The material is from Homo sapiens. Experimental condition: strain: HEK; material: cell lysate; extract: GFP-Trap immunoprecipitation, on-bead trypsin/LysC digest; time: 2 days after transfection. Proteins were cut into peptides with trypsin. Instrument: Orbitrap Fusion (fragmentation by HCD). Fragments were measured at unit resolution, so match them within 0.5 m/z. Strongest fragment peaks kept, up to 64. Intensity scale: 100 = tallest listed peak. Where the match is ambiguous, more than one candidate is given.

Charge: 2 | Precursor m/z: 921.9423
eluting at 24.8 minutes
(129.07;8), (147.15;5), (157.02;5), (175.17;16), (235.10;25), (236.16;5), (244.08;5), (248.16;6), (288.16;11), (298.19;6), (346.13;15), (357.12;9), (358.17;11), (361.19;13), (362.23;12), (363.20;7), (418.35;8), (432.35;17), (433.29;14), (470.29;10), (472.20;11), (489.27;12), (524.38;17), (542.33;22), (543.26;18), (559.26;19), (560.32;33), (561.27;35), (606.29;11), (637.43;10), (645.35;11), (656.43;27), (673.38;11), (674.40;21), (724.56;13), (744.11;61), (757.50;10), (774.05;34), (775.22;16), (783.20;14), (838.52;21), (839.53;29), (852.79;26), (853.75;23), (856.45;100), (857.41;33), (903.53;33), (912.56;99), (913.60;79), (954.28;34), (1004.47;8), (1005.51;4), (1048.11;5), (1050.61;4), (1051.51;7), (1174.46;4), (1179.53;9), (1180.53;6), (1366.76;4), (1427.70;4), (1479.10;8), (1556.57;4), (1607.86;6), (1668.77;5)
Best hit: HEEQMKERQTEELR
How sure: near certain
Theoretical neutral mass: 1841.8690 Da
Mass error: +0.6 ppm
Matched intensity: 19%
Backbone bonds with an ion: 6 of 13
Observed mass: 1841.870 Da
Fragment ions:
| m/z | ion |
|---|---|
| 157.02 | y1-H2O |
| 175.17 | y1 |
| 288.16 | y2 |
| 524.38 | b4 |
| 637.43 | b5-H2O |
| 724.56 | y11^2 |
| 757.50 | y6-H2O |
| 783.20 | b6 |
| 912.56 | b7 |
| 1050.61 | b8-H2O |
| 1051.51 | b8-NH3 |
| 1179.53 | b9-NH3 |
| 1180.53 | b9-NH3 isotope |
| 1668.77 | b13 |